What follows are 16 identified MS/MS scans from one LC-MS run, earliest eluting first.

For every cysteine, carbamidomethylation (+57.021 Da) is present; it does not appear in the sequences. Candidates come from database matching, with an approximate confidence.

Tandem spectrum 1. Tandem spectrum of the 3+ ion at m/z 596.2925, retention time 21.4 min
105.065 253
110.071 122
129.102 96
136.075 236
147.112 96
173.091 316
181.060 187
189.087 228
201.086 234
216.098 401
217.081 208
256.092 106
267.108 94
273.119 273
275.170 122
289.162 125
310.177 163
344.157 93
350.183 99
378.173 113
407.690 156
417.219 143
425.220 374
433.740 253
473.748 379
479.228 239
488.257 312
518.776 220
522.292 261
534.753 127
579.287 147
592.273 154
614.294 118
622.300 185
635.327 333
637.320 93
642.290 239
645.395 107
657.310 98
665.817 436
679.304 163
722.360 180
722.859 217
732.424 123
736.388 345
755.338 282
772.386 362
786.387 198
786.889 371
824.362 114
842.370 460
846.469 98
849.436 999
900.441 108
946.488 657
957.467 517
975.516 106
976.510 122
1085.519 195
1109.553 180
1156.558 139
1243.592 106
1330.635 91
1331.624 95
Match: SQGALSSAQGQHFAQGGR [0.99]
Fragment ions: immonium H = 110.071, b2 = 216.098, b3-NH3 = 256.092, b3 = 273.119, y3 = 289.162, b4 = 344.157, y4 = 417.219, y5 = 488.257, y10-NH3++ = 534.753, y12++ = 622.300, y6 = 635.327, y13-NH3++ = 657.310, y13++ = 665.817, y14++ = 722.360, y14++ 13C = 722.859, y7 = 772.386, y16++ = 786.387, y16++ 13C = 786.889, y8 = 900.441, y9 = 957.467, y10 = 1085.519, y11 = 1156.558, y12 = 1243.592, y13 = 1330.635
Another precursor seems to contribute: SEENSGSLIGAK/2 at m/z 596.30, with y1 = 147.112, b2 = 217.081, y3 = 275.170, y7 = 645.395, y8 = 732.424, y9 = 846.469, y10 = 975.516

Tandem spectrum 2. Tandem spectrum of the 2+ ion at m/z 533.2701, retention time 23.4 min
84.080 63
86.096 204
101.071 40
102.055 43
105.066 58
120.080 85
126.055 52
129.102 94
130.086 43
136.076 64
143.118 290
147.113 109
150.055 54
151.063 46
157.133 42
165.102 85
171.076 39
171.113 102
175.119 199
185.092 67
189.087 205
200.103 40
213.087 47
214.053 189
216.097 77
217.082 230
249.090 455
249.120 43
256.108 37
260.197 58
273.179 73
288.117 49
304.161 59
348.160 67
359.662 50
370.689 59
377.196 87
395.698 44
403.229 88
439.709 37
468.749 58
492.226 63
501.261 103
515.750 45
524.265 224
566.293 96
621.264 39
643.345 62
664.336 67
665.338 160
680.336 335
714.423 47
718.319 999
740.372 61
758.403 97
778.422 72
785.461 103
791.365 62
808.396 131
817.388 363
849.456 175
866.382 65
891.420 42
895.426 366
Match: GLSQNYVER [0.99]
Fragment ions: immonium L/I = 86.096, immonium Q = 101.071, immonium E = 102.055, immonium Y = 136.076, a2 = 143.118, b2 = 171.113, y1 = 175.119, y2 = 304.161, y6-H2O++ = 395.698, y3 = 403.229, parent-H2O++ = 524.265, y4 = 566.293, y5 = 680.336, y6-NH3 = 791.365, y6 = 808.396, b8 = 891.420, y7 = 895.426
Another precursor seems to contribute: TM(ox)VPEDAMR/2 at m/z 533.24, with b2 = 249.090, b3 = 348.160, y3 = 377.196, y4 = 492.226, y5 = 621.264, y6 = 718.319, y7 = 817.388

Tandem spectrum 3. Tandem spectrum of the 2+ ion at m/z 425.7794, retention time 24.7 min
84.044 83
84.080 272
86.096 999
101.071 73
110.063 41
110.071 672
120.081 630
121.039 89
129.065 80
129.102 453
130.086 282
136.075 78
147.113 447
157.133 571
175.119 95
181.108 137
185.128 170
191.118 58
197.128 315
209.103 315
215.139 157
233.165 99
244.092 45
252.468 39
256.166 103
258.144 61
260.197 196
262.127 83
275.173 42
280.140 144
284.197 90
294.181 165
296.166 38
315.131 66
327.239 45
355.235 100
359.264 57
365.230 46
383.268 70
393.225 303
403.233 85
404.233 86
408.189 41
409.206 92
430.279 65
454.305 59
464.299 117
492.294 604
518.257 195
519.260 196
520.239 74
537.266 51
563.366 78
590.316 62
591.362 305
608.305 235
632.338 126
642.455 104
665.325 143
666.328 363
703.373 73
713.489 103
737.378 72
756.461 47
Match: HAALVVLK [0.99]
Fragment ions: immonium K-NH3 = 84.080, immonium L/I = 86.096, immonium H = 110.071, y1-H2O = 129.102, y1-NH3 = 130.086, y1 = 147.113, internal AL-CO = 157.133, a2 = 181.108, internal AL = 185.128, b2 = 209.103, internal AAL = 256.166, y2 = 260.197, b3-H2O = 262.127, b3 = 280.140, internal ALV = 284.197, internal AALV = 355.235, y3 = 359.264, a4 = 365.230, internal ALVV = 383.268, b4 = 393.225, a5 = 464.299, b5 = 492.294, a6 = 563.366, b6 = 591.362, y6 = 642.455, y7 = 713.489

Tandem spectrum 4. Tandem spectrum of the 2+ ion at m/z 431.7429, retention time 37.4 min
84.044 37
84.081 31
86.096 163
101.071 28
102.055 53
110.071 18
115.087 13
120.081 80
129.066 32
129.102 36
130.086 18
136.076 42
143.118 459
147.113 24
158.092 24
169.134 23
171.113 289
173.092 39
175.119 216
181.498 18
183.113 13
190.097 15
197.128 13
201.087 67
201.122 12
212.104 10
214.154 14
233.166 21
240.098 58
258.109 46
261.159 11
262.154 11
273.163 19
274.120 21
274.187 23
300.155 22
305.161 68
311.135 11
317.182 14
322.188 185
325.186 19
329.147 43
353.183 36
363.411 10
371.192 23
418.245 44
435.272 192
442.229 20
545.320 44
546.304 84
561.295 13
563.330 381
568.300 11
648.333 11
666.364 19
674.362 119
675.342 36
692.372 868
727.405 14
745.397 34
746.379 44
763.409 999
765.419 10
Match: VAEQLFR [0.99]
Fragment ions: immonium E-H2O = 84.044, immonium L/I = 86.096, immonium Q = 101.071, immonium E = 102.055, immonium F = 120.081, a2 = 143.118, y1-NH3 = 158.092, b2 = 171.113, internal AE-CO = 173.092, y1 = 175.119, internal AE = 201.087, internal LF-CO = 233.166, internal EQ-H2O = 240.098, internal EQ = 258.109, internal LF = 261.159, b3 = 300.155, y2-NH3 = 305.161, internal AEQ-H2O = 311.135, y2 = 322.188, internal AEQ = 329.147, internal EQL-H2O = 353.183, internal EQL = 371.192, y3-NH3 = 418.245, y3 = 435.272, internal AEQL = 442.229, y4-H2O = 545.320, y4-NH3 = 546.304, y4 = 563.330, y5-H2O = 674.362, y5-NH3 = 675.342, y5 = 692.372, y6-H2O = 745.397, y6-NH3 = 746.379, y6 = 763.409

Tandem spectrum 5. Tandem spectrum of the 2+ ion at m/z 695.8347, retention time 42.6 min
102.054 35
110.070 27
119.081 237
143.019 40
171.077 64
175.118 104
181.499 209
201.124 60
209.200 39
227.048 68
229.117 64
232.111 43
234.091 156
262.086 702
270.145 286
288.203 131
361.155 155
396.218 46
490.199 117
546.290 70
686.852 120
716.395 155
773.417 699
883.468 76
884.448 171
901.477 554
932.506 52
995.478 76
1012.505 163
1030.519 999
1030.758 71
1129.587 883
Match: TCVEQGGLEEIR [0.99]
Fragment ions: immonium E = 102.054, y1 = 175.118, internal VE-CO = 201.124, internal VE = 229.117, a2 = 234.091, b2 = 262.086, y2 = 288.203, b3 = 361.155, b4 = 490.199, y4 = 546.290, y6 = 716.395, y7 = 773.417, y8-H2O = 883.468, y8-NH3 = 884.448, y8 = 901.477, y9-H2O = 1012.505, y9 = 1030.519, y10 = 1129.587

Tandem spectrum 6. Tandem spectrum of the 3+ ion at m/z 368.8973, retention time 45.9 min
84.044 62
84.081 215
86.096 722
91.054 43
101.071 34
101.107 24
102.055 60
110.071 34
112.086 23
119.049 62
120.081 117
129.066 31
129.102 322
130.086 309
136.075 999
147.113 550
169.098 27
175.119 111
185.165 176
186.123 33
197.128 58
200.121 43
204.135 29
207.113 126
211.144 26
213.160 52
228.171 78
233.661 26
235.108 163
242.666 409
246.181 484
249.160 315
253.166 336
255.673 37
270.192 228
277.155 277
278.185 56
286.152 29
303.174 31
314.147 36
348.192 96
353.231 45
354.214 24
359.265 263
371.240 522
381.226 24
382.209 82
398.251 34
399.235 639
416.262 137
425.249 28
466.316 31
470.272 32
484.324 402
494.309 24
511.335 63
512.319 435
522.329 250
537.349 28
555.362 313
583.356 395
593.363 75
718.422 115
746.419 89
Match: LREIAYLVK [0.99]
Fragment ions: immonium E-H2O = 84.044, immonium K-NH3 = 84.081, immonium L/I = 86.096, immonium K = 101.107, immonium E = 102.055, immonium R-NH3 = 112.086, y1-H2O = 129.102, y1-NH3 = 130.086, immonium Y = 136.075, y1 = 147.113, internal LV-CO = 185.165, b3++ = 200.121, internal AY-CO = 207.113, internal LV = 213.160, y2-H2O = 228.171, internal AY = 235.108, y2 = 246.181, internal YL-CO = 249.160, b2-NH3 = 253.166, b2 = 270.192, internal YL = 277.155, internal RE = 286.152, internal IAY = 348.192, y3 = 359.265, a3 = 371.240, b3-H2O = 381.226, b3-NH3 = 382.209, b3 = 399.235, internal REIA = 470.272, a4 = 484.324, b4-H2O = 494.309, b4 = 512.319, y4 = 522.329, a5 = 555.362, b5 = 583.356, y5 = 593.363, a6 = 718.422, b6 = 746.419

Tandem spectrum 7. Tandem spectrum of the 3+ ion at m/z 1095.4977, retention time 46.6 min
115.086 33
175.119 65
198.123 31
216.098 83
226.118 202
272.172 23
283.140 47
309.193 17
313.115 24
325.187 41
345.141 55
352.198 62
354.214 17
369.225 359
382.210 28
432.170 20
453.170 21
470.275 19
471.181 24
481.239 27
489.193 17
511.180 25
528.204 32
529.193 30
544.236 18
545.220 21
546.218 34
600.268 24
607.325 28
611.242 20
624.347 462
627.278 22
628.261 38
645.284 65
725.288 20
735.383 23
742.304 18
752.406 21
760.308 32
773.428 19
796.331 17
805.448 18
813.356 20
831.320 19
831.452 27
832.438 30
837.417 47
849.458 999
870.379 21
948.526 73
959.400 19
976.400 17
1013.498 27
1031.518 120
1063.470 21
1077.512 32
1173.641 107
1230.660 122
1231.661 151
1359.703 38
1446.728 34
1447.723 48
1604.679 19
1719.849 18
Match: SQESNVDAGSGTSTNEGGGTSEGPQVPQSGIPPR [0.90]
Fragment ions: y1 = 175.119, b2 = 216.098, y2 = 272.172, internal GPQ = 283.140, internal PQV = 325.187, b3 = 345.141, y3-NH3 = 352.198, y3 = 369.225, internal GPQV = 382.210, b4 = 432.170, b5-H2O = 528.204, b5-NH3 = 529.193, b5 = 546.218, b6-H2O = 627.278, b6-NH3 = 628.261, b6 = 645.284, b7-H2O = 742.304, b7 = 760.308

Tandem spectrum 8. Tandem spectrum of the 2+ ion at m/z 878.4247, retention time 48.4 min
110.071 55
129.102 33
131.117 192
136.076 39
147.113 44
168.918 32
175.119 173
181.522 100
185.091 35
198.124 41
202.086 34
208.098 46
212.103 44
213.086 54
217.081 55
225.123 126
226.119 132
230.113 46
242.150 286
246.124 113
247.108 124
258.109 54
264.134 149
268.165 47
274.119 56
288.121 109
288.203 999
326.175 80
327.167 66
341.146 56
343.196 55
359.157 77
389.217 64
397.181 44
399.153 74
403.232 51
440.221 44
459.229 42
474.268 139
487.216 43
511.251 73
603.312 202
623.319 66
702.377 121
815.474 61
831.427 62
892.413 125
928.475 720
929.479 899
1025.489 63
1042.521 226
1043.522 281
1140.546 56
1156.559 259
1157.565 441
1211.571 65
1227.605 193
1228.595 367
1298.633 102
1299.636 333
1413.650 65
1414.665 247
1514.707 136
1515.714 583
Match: LQTDAANNPEVEADIR [0.90]
Fragment ions: y1 = 175.119, internal NP = 212.103, internal TD = 217.081, b2-NH3 = 225.123, internal QT = 230.113, b2 = 242.150, internal DAA = 258.109, internal TDA = 288.121, y2 = 288.203, b3-NH3 = 326.175, internal NPE = 341.146, b3 = 343.196, internal TDAA = 359.157, internal ANNP = 397.181, y3 = 403.232, b4-H2O = 440.221, y4 = 474.268, b5-H2O = 511.251, y5 = 603.312, y6 = 702.377, y7 = 831.427, y8 = 928.475, y9-NH3 = 1025.489, y9 = 1042.521, y9 13C = 1043.522, y10 = 1156.559, y11 = 1227.605, y12 = 1298.633, y13 = 1413.650, y14 = 1514.707

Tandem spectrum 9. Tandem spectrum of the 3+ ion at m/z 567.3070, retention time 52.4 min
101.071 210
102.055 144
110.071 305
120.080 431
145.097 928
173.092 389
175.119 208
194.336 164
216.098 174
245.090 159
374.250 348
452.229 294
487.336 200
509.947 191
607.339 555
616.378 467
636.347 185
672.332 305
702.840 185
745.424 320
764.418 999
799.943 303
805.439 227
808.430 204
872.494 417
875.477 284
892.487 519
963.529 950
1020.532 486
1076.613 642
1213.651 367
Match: TATNVHLAFEEIAKR [0.99]
Fragment ions: immonium E = 102.055, immonium H = 110.071, immonium F = 120.080, a2 = 145.097, b2 = 173.092, y1 = 175.119, internal TN = 216.098, y3 = 374.250, internal TNVH = 452.229, y4 = 487.336, y13+++ = 509.947, y10++ = 607.339, y5 = 616.378, y6 = 745.424, y13++ = 764.418, y14++ = 799.943, b8 = 808.430, y7 = 892.487, y8 = 963.529, y9 = 1076.613

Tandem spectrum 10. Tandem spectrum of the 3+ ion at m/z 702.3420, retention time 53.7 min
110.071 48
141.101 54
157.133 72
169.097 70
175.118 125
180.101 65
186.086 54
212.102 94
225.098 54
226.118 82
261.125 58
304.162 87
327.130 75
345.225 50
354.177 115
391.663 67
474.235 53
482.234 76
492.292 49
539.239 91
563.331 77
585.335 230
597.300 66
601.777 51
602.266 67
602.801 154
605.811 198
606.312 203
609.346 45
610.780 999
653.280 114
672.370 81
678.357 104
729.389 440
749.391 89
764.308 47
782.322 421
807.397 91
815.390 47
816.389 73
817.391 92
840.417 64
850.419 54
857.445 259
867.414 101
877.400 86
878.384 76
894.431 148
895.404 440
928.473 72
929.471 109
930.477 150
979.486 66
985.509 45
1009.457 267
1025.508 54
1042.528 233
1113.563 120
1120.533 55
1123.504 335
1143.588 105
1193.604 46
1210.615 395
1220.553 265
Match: HSWGANELPAGQQGSPLAER [0.99]
Fragment ions: immonium H = 110.071, internal PA-CO = 141.101, internal PA = 169.097, y1 = 175.118, internal AN = 186.086, b2 = 225.098, internal PAG = 226.118, y2 = 304.162, internal PAGQ = 354.177, b7++ = 391.663, internal PAGQQ = 482.234, b5 = 539.239, y5 = 585.335, y12-NH3++ = 597.300, y12++ = 605.811, y12++ 13C = 606.312, b6 = 653.280, y6 = 672.370, y7 = 729.389, b7-H2O = 764.308, b7 = 782.322, y8-NH3 = 840.417, y8 = 857.445, a8 = 867.414, b8-H2O = 877.400, b8-NH3 = 878.384, b8 = 895.404, y9 = 985.509, y10-NH3 = 1025.508, y10 = 1042.528, y11 = 1113.563, y12 = 1210.615
Another precursor seems to contribute: AIPNDSEDAFAVR/2 at m/z 702.84, with y3 = 345.225, y4 = 492.292, y5 = 563.331, y6 = 678.357, y7 = 807.397, y8 = 894.431, y9 = 1009.457, y10 = 1123.504, y11 = 1220.553

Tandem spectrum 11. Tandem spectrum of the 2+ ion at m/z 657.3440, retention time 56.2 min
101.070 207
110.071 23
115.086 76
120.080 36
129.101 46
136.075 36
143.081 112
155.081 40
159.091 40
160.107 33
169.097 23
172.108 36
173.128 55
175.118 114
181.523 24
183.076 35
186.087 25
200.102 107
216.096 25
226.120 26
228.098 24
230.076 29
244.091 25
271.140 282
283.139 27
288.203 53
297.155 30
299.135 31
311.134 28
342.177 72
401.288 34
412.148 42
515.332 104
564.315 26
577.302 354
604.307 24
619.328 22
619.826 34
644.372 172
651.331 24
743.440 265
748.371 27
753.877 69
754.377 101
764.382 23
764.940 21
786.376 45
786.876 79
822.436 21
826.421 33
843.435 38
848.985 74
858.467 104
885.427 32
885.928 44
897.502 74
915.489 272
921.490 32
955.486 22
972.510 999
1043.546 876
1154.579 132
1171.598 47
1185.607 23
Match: AAQAGGDVENLLR [0.99]
Fragment ions: immonium Q = 101.070, a2 = 115.086, b2 = 143.081, internal AQ-CO = 172.108, y1 = 175.118, internal AGG = 186.087, internal AQ = 200.102, internal EN-CO = 216.096, internal GGD = 230.076, internal EN = 244.091, b3 = 271.140, y2 = 288.203, b4 = 342.177, y3 = 401.288, y4 = 515.332, y11-H2O++ = 577.302, y5 = 644.372, y6 = 743.440, y7 = 858.467, y8 = 915.489, y9-NH3 = 955.486, y9 = 972.510, y10 = 1043.546, y11-NH3 = 1154.579, y11 = 1171.598

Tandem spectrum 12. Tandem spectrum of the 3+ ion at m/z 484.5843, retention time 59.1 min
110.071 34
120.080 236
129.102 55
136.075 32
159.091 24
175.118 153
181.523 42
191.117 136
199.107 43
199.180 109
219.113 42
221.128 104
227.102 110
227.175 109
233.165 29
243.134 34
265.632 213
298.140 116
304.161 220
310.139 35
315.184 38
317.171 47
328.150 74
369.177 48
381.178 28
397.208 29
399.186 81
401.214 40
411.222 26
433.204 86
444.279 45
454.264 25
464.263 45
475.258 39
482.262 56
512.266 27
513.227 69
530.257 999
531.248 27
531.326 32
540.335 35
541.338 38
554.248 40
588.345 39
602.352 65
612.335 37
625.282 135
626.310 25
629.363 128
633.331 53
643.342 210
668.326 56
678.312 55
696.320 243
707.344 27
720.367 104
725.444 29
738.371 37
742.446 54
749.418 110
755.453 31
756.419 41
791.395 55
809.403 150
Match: APETPEAILPEER [0.99]
Fragment ions: y1 = 175.118, internal TP = 199.107, internal IL-CO = 199.180, internal PE = 227.102, internal IL = 227.175, y4++ = 265.632, b3 = 298.140, y2 = 304.161, internal PET-H2O = 310.139, internal PET = 328.150, b4-H2O = 381.178, b4 = 399.186, internal PEAI = 411.222, y3 = 433.204, y4-NH3 = 513.227, y4 = 530.257, internal PETPE = 554.248, b6 = 625.282, y5-NH3 = 626.310, y5 = 643.342, a7 = 668.326, b7-H2O = 678.312, b7 = 696.320, y6 = 756.419, b8-H2O = 791.395, b8 = 809.403

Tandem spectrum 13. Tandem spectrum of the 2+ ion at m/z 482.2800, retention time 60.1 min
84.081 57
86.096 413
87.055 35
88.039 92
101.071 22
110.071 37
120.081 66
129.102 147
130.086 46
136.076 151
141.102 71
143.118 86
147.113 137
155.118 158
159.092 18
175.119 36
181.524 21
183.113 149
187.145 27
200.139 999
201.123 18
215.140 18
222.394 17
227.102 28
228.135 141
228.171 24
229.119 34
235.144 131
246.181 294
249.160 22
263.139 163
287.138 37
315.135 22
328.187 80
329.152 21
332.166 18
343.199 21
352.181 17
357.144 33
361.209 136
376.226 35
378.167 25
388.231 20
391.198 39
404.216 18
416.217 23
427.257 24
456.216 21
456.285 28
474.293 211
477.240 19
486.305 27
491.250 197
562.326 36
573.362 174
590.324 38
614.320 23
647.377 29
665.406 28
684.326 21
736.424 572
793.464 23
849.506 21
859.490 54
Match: NIYVLDVK [0.99]
Fragment ions: immonium K-NH3 = 84.081, immonium L/I = 86.096, a1 = 87.055, immonium D = 88.039, y1-H2O = 129.102, y1-NH3 = 130.086, immonium Y = 136.076, y1 = 147.113, a2 = 200.139, internal LD-CO = 201.123, b2 = 228.135, y2-H2O = 228.171, internal LD = 229.119, internal YV-CO = 235.144, y2 = 246.181, internal YV = 263.139, internal VLD = 328.187, y3-H2O = 343.199, y3 = 361.209, internal IYV = 376.226, b3 = 391.198, internal VLDV = 427.257, y4-H2O = 456.285, y4 = 474.293, internal YVLD = 491.250, y5 = 573.362, y6 = 736.424, y7 = 849.506

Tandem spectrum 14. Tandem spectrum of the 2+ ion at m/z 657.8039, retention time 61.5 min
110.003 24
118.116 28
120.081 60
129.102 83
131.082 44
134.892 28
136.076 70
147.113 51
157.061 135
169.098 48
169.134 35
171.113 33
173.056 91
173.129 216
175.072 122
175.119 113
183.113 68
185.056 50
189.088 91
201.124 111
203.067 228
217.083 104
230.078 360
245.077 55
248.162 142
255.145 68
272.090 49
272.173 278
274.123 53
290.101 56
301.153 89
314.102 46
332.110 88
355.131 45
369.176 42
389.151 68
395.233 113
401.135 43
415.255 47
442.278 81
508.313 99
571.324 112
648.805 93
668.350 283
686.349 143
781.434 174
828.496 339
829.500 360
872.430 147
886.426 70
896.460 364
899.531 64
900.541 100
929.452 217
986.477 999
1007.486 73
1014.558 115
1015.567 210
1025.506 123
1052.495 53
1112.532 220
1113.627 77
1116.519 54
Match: DGGVGGWDEAVPR [0.90]
Fragment ions: b2 = 173.056, y1 = 175.119, b3 = 230.078, y2-NH3 = 255.145, y2 = 272.173, y4 = 442.278, y5 = 571.324, parent-H2O++ = 648.805, y6 = 686.349, y7 = 872.430, y8 = 929.452, y9 = 986.477

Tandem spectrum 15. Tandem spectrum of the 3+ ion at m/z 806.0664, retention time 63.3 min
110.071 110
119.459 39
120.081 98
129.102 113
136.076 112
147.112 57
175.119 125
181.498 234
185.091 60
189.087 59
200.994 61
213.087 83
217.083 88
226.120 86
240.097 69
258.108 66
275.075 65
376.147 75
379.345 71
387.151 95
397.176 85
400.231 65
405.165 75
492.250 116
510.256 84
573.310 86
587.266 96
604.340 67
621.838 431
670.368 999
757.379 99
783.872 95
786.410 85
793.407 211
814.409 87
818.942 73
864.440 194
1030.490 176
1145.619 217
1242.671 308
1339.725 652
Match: TSSEYPDPSLPPPALAGGAAHPGAR [0.90]
Fragment ions: immonium H = 110.071, immonium Y = 136.076, y1 = 175.119, internal PS = 185.091, b2 = 189.087, internal PD = 213.087, internal SE = 217.083, internal PGA = 226.120, b3-H2O = 258.108, b4-H2O = 387.151, y4 = 400.231, b4 = 405.165, internal PDPSL = 510.256, y13++ = 573.310, y14++ = 621.838, y15++ = 670.368, y9 = 793.407, y18++ = 818.942, y10 = 864.440, y13 = 1145.619, y14 = 1242.671, y15 = 1339.725

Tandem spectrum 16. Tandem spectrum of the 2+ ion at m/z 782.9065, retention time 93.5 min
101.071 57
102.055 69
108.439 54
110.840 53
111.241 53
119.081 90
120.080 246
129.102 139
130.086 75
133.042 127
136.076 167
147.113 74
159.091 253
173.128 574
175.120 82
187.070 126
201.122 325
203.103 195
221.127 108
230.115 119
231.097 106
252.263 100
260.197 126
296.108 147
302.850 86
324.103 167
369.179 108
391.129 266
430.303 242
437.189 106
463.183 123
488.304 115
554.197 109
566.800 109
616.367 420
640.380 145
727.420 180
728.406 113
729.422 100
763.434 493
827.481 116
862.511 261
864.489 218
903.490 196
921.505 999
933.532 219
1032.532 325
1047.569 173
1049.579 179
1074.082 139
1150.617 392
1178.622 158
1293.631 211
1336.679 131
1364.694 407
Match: TVADMNAFVQLVEK [0.98]
Fragment ions: immonium Q = 101.071, immonium E = 102.055, immonium F = 120.080, y1-H2O = 129.102, y1-NH3 = 130.086, y1 = 147.113, a2 = 173.128, b2 = 201.122, b4-H2O = 369.179, y4 = 488.304, y5 = 616.367, y7 = 862.511, y8 = 933.532, y9 = 1047.569, y10 = 1178.622, y11 = 1293.631, y12 = 1364.694

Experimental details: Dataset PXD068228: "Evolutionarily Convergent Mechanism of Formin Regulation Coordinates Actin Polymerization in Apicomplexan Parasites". The sample was prepared from Toxoplasma gondii ME49. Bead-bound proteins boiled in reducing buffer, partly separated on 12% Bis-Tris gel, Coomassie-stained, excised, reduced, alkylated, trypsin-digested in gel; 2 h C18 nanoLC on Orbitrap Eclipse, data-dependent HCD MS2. Sample conditions: strain: ME49; extract: in-gel tryptic digest. Digestion: trypsin. What were the spectra measured on? Orbitrap Eclipse.